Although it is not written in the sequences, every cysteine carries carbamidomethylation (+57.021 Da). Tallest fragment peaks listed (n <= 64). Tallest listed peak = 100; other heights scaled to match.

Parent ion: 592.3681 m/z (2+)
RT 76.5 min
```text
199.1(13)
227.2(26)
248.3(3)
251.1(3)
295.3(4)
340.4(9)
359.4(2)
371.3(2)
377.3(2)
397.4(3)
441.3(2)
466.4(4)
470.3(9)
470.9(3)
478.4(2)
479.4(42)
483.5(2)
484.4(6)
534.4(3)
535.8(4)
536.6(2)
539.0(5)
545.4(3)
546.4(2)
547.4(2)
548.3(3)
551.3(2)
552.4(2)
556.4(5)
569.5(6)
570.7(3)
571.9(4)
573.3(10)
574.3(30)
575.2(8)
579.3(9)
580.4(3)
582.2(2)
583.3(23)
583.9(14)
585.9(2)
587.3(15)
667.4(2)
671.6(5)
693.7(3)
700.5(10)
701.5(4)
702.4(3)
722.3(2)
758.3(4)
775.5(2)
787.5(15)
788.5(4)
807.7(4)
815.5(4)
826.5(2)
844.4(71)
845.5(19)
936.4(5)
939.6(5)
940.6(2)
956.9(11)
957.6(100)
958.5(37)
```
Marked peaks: 377.3 -> y3; 587.3 -> y5; 700.5 -> y6; 787.5 -> y7; 844.4 -> y8; 957.6 -> y9; 479.4 -> y9 2+; 535.8 -> y10 2+; 227.2 -> b2; 340.4 -> b3; 397.4 -> b4; 484.4 -> b5; 807.7 -> b8; 826.5 -> y8-H2O; 939.6 -> y9-H2O; 470.3 -> y9-H2O 2+; 466.4 -> b5-H2O; 579.3 -> b6-H2O; 199.1 -> a2; 583.3 -> parent-H2O 2+; 580.4 -> b6-H2O M+1; 701.5 -> y6 M+1; 788.5 -> y7 M+1; 845.5 -> y8 M+1; 958.5 -> y9 M+1
Likeliest peptide: ILIGSLPIETK, probability 0.99
Modifications: none | Calculated mass: 1182.7224 Da | Precursor error: -0.6 ppm | Intensity explained: 72% | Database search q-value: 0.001 | Taxon: Borreliella burgdorferi | Residues the ladder does not order: P7-I8, E9-K11

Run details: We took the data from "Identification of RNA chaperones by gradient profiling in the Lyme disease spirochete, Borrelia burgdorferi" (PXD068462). This one is from Borreliella burgdorferi. Sample details: run type: fraction series; strain: B31-5A4; material: cell lysate; medium: BSK-II medium; extract: glycerol gradient 10-40% fraction; fraction: fraction 5. Proteolysis: trypsin. Precursors were fragmented using CID; instrument: LTQ Orbitrap Velos. MS2 resolution: low (0.5 m/z tolerance).